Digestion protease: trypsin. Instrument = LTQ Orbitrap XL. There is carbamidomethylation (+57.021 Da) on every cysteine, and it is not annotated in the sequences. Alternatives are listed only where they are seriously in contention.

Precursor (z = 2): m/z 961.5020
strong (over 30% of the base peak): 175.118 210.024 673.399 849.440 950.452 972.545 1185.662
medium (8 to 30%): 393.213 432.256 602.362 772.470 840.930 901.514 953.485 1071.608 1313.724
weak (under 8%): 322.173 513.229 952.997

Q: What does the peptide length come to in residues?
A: Residues: 18.

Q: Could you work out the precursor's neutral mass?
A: First m/z − 1.00728, then × 2: 1920.989 Da.

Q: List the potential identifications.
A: [-17.0265]-QLPASEQNVAEVAGLKER
Estimated probability: 99%

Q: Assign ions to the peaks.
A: 175.118 y1, 432.256 y3, 602.362 y5, 673.399 y6, 772.470 y7, 901.514 y8, 972.545 y9, 1071.608 y10, 1185.662 y11, 1313.724 y12, 849.440 y16²⁺, 322.173 b3, 393.213 b4, 950.452 b9, 840.930 y16-NH3²⁺, 952.997 p-NH3²⁺, 513.229 PASEQ internal

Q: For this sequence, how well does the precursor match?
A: Error in ppm: -0.5 (calculated m/z 961.5025).